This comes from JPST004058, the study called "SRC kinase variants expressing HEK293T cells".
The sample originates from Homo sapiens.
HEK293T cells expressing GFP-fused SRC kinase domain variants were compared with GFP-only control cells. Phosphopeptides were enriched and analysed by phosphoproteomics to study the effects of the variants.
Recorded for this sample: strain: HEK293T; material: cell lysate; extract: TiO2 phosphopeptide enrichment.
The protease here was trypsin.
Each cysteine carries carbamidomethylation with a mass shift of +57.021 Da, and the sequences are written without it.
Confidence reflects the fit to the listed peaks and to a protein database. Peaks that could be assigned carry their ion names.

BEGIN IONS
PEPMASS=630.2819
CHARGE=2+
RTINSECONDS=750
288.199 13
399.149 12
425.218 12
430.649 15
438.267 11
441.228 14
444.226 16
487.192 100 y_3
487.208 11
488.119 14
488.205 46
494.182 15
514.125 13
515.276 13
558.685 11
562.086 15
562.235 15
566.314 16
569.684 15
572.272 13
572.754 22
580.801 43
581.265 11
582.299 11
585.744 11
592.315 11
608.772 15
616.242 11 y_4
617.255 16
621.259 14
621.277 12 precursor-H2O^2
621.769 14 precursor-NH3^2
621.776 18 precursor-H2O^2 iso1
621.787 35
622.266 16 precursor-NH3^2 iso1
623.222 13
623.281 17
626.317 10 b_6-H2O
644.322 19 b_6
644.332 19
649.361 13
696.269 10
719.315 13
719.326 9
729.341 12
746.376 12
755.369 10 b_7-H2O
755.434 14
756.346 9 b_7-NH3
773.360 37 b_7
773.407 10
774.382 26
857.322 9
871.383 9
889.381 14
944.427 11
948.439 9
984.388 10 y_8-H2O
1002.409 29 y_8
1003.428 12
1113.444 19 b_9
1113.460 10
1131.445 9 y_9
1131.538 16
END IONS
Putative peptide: KEGETVEPY(+79.97)K (99%)
Mods: phosphorylation on Y9; Molecular formula: C52H83N12O22P; Mass error: +0.8 ppm; Intensity explained: 31%; Backbone bonds with an ion: 5 of 9; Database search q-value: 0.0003; Protein's organism: Homo sapiens; Observed mass: 1258.549 Da; Stretches of unproven order: G3-V6, P8-Y9